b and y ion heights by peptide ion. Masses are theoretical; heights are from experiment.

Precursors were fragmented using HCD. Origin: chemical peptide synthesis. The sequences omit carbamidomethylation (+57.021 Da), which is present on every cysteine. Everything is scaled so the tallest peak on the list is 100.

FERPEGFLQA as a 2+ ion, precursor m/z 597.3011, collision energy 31
218.114 / 15 [y(2)]
277.118 / 3 [b(2)]
331.198 / 2 [y(3)]
432.206 / 12 [b(7)(2+)]
433.219 / 9 [b(3)]
488.748 / 8 [b(8)(2+)]
530.272 / 1 [b(4)]
552.777 / 3 [b(9)(2+)]
659.315 / 8 [b(5)]
716.336 / 18 [b(6)]
761.383 / 2 [y(7)]
863.405 / 100 [b(7)]
917.484 / 4 [y(8)]
976.489 / 69 [b(8)]
1104.547 / 3 [b(9)]

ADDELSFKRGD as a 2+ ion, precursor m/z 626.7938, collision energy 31
187.071 / 16 [b(2)]
302.098 / 36 [b(3)]
347.167 / 17 [y(3)]
355.185 / 5 [y(6)(2+)]
411.727 / 16 [y(7)(2+)]
431.141 / 35 [b(4)]
475.262 / 16 [y(4)]
476.248 / 27 [y(8)(2+)]
531.764 / 7 [b(9)(2+)]
533.762 / 64 [y(9)(2+)]
544.225 / 6 [b(5)]
560.275 / 4 [b(10)(2+)]
591.275 / 27 [y(10)(2+)]
622.331 / 30 [y(5)]
631.257 / 3 [b(6)]
709.363 / 100 [y(6)]
822.447 / 42 [y(7)]
951.489 / 9 [y(8)]
1066.516 / 10 [y(9)]
1181.543 / 2 [y(10)]

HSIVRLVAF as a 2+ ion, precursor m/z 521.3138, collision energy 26
225.098 / 50 [b(2)]
403.256 / 50 [b(7)(2+)]
438.774 / 67 [b(8)(2+)]
704.445 / 17 [y(6)]
817.529 / 67 [y(7)]
904.561 / 100 [y(8)]

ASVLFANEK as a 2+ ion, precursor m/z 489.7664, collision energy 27
147.113 / 2 [y(1)]
159.076 / 15 [b(2)]
258.145 / 23 [b(3)]
276.155 / 3 [y(2)]
361.198 / 5 [y(6)(2+)]
371.229 / 6 [b(4)]
390.198 / 9 [y(3)]
410.732 / 5 [y(7)(2+)]
461.235 / 26 [y(4)]
608.304 / 100 [y(5)]
721.388 / 89 [y(6)]
820.456 / 23 [y(7)]
907.488 / 6 [y(8)]

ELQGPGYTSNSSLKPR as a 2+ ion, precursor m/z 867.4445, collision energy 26
175.119 / 4 [y(1)]
272.172 / 65 [y(2)]
371.193 / 8 [b(3)]
400.267 / 10 [y(3)]
428.214 / 8 [b(4)]
653.841 / 55 [y(12)(2+)]
682.352 / 100 [y(13)(2+)]
746.381 / 67 [y(14)(2+)]
802.923 / 8 [y(15)(2+)]
888.490 / 33 [y(8)]
989.537 / 51 [y(9)]
1306.675 / 47 [y(12)]
1363.696 / 43 [y(13)]

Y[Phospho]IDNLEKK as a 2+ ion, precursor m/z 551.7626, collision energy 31
147.113 / 18 [y(1)]
275.208 / 34 [y(2)]
357.121 / 23 [b(2)]
373.706 / 6 [y(6)(2+)]
404.250 / 14 [y(3)]
430.248 / 14 [y(7)(2+)]
472.148 / 4 [b(3)]
517.334 / 12 [y(4)]
586.191 / 8 [b(4)]
631.377 / 26 [y(5)]
699.275 / 10 [b(5)]
746.404 / 100 [y(6)]
828.318 / 3 [b(6)]
859.488 / 9 [y(7)]

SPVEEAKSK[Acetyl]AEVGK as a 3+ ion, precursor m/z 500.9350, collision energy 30
147.113 / 8 [y(1)]
185.092 / 29 [b(2)]
204.134 / 19 [y(2)]
284.160 / 9 [b(3)]
303.203 / 11 [y(3)]
380.714 / 3 [y(7)(2+)]
413.203 / 6 [b(4)]
432.245 / 3 [y(4)]
444.761 / 7 [y(8)(2+)]
480.280 / 24 [y(9)(2+)]
503.282 / 9 [y(5)]
535.280 / 1 [b(10)(2+)]
542.246 / 2 [b(5)]
544.801 / 28 [y(10)(2+)]
599.801 / 3 [b(11)(2+)]
609.322 / 98 [y(11)(2+)]
658.856 / 100 [y(12)(2+)]
673.388 / 4 [y(6)]
707.383 / 15 [y(13)(2+)]
760.420 / 21 [y(7)]
888.515 / 6 [y(8)]
959.552 / 6 [y(9)]
1088.595 / 3 [y(10)]

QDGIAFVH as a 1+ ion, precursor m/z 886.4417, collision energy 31
156.077 / 100 [y(1)]
244.093 / 11 [b(2)]
255.145 / 46 [y(2)]
301.114 / 24 [b(3)]
402.214 / 33 [y(3)]
414.198 / 16 [b(4)]
473.251 / 25 [y(4)]
485.235 / 14 [b(5)]
632.304 / 7 [b(6)]
643.356 / 16 [y(6)]
731.372 / 9 [b(7)]